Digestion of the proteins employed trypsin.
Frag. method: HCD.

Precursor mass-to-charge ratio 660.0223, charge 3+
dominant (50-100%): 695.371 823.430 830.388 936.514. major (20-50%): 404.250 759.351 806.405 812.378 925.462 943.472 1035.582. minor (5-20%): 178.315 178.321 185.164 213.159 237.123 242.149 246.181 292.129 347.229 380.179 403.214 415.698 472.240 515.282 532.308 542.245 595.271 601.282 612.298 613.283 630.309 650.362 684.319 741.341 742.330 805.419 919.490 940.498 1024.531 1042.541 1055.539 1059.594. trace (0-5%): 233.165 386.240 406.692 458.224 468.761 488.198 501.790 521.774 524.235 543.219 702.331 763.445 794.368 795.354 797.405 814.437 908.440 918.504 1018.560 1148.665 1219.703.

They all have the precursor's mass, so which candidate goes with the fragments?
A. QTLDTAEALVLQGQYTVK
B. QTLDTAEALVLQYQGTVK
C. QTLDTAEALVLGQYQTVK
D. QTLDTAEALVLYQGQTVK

Answer: B
A count of matched b and y ions gives 15 for A, 17 for B, 14 for C and 15 for D.

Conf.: 98%
Peak labels: y2+ at 246.181 | y3+ at 347.229 | y4+ at 404.250 | y5+ at 532.308 | y6+ at 695.371 | y7+ at 823.430 | y8+ at 936.514 | y8++ at 468.761 | y9+ at 1035.582 | y10+ at 1148.665 | y11+ at 1219.703 | b4+ at 458.224 | b6+ at 630.309 | b7+ at 759.351 | b8+ at 830.388 | b9+ at 943.472 | b10+ at 1042.541 | y4-H2O+ at 386.240 | y5-NH3+ at 515.282 | y7-H2O+ at 805.419 | y7-NH3+ at 806.405 | y7-H2O++ at 403.214 | y8-H2O+ at 918.504 | y8-NH3+ at 919.490 | y9-NH3+ at 1018.560 | b5-NH3+ at 542.245 | b6-H2O+ at 612.298 | b6-NH3+ at 613.283 | b7-H2O+ at 741.341 | b7-NH3+ at 742.330 | b8-H2O+ at 812.378 | b9-H2O+ at 925.462 | b10-H2O+ at 1024.531 | internal LV-CO at 185.164 | internal LV at 213.159 | internal LQ at 242.149 | internal QY at 292.129